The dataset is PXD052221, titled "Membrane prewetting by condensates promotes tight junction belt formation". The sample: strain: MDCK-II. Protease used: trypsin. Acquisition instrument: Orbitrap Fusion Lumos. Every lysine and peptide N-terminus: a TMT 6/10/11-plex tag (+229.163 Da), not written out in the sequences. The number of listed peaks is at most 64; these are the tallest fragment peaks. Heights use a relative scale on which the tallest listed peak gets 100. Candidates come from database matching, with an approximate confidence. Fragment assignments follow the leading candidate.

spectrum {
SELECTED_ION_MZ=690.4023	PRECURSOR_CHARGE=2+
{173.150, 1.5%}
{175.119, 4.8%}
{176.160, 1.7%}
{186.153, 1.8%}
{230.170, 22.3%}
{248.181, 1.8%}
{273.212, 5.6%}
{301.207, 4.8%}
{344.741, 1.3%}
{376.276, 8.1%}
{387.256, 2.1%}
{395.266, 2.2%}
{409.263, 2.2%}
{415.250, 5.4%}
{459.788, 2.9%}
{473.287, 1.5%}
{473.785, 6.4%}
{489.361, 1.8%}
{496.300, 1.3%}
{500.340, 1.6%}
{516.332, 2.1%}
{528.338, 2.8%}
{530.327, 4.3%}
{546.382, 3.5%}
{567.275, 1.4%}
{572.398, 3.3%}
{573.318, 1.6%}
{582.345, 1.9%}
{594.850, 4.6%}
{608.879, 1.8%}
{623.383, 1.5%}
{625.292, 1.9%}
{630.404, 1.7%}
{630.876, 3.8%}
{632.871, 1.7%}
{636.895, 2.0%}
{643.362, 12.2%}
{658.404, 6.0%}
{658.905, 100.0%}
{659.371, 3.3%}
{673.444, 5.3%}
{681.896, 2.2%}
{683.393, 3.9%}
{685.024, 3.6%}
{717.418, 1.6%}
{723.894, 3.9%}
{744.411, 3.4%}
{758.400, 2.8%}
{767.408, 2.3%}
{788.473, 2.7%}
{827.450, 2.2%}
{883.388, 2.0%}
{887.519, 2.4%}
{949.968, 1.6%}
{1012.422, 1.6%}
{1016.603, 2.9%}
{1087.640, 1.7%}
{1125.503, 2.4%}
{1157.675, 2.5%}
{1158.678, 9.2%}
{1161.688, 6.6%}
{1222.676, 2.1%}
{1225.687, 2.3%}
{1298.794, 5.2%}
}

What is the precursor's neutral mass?
Using (m/z − 1.00728) × 2, the mass is 1378.790 Da.

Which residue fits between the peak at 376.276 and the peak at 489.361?
The residue mass of leucine or isoleucine (L/I) is 113.084, which matches the gap of 113.085.

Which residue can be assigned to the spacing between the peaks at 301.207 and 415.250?
The two peaks differ by 114.043; this matches asparagine (N), residue mass 114.043.

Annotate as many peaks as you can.
cleaved tag = 230.170, b4 = 643.362, y1 = 376.276, precursor-CH4SO++ = 658.404, a1 = 273.212, b2 = 415.250, y4-CH4SO = 673.444, b1 = 301.207, b5 = 744.411, y3-CH4SO = 572.398, b3 = 528.338, y5-CH4SO = 788.473, b6-CH4SO = 827.450, precursor-NH3++ = 681.896, a2 = 387.256, y2 = 489.361, a3 = 500.340

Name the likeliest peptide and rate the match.
ANLDTM(+15.99)IK
Posterior probability: 0.99

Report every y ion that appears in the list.
y1 and y2.